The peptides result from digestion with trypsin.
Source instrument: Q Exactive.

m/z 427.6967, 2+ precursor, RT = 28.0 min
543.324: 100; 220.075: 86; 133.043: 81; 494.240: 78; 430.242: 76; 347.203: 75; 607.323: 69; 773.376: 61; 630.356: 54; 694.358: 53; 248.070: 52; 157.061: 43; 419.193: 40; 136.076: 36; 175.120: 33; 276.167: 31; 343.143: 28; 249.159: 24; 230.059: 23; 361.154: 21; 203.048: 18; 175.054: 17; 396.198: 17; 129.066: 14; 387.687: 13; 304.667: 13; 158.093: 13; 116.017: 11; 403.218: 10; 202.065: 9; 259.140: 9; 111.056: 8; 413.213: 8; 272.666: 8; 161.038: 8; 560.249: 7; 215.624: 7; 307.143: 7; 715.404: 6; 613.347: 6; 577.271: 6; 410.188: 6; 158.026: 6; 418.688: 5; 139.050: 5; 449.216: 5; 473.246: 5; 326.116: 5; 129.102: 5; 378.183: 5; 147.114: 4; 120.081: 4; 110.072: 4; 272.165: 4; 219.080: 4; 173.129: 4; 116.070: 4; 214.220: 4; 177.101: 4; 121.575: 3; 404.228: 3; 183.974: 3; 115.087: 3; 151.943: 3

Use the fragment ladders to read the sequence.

Precursor m/z 427.6967, charge 2+, neutral mass 853.379 Da.

Take water plus a proton (19.018) as the start and read the y series from the C-terminus:
y1 175.120: +156.102 = R
y2 276.167: +101.047 = T
y3 347.203: +71.036 = A
y4 494.240: +147.037 = M(+15.99)
y5 607.323: +113.083 = L/I
y6 694.358: +87.035 = S
Delta mass, final y ion to intact peptide (MH+): 160.03 = C(+57.02)

We read the b series from the N-terminus, starting from a proton (1.007):
b2 248.070: +247.063 = possibly C(+57.02) + S
b3 361.154: +113.084 = L/I

matched_peptide = C[+57.0215]SLM[+15.9949]ATR; calculated_mass = 853.379 Da. The mass differences alone cannot distinguish L from I.

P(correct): 99%
Interpreted peaks:
a1 133.043
y1-NH3 158.093
y1 175.120
internal M[+15.9949]A 219.080
a2 220.075
b2-H2O 230.059
b2 248.070
y2-NH3 259.140
y2 276.167
b3-H2O 343.143
y3 347.203
b3 361.154
p-H2O++ 418.688
internal SLM[+15.9949]A 419.193
y4-CH4SO 430.242
y4 494.240
y5-CH4SO 543.324
y5 607.323
y6-CH4SO 630.356
y6 694.358